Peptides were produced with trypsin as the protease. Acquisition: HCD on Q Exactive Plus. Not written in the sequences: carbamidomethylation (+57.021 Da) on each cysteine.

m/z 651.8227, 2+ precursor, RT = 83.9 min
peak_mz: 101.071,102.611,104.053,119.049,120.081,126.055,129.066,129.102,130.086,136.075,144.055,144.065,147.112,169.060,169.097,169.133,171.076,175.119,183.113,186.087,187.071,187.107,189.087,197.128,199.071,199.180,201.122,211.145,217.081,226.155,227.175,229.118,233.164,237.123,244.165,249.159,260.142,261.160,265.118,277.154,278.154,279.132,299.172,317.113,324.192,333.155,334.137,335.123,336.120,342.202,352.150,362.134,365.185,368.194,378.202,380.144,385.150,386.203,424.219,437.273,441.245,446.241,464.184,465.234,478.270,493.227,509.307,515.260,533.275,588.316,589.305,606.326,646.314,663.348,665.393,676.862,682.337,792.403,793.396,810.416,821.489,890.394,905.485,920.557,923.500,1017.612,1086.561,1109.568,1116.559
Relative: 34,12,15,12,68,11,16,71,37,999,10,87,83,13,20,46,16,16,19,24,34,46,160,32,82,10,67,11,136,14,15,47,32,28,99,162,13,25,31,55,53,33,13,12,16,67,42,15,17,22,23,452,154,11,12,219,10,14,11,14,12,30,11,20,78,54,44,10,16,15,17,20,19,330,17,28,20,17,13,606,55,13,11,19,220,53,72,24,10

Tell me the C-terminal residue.
That is lysine (K).

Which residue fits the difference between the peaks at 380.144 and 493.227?
Between the peaks lies a gap of 113.083, matching leucine or isoleucine (L/I), for which the residue mass is 113.084.

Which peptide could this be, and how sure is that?
#1 DTYLFGQLSMK	secure

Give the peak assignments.
Y immonium (136.08) | y7 (810.42) | b3-18 (362.13) | y6 (663.35) | y8 (923.50) | b3 (380.14) | internal YL-28 (249.16) | a2 (189.09) | y3 (365.19) | b2 (217.08) | y1 (147.11) | b2-18 (199.07) | y4 (478.27) | y9 (1086.56) | y1-18 (129.10) | F immonium (120.08) | internal LS (201.12) | internal FGQ (333.16) | internal YL (277.15) | b4 (493.23) | y2 (278.15) | y1-17 (130.09) | Q immonium (101.07) | internal LF-28 (233.16) | internal TY (265.12) | internal LFGQ (446.24) | internal TY-28 (237.12) | internal LF (261.16) | internal GQ (186.09) | a3 (352.15) | y5 (606.33) | a4 (465.23) | internal LS-18 (183.11) | y5-17 (589.31) | y7-18 (792.40) | M immonium (104.05) | y5-18 (588.32) | internal GQLS (386.20) | y2-18 (260.14) | internal GQL (299.17) | y7-17 (793.40) | internal TYL (378.20) | y8-18 (905.49) | internal YLF (424.22)

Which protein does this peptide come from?
GH16 domain-containing protein (AXG93_2022s1040, A0A176VYS8), residues 76 to 86; it is shared, with other genes numbering 1.

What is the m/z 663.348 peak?
The ion at m/z 663.348 is y6, corresponding to the last 6 residues (GQLSMK), charge 1+.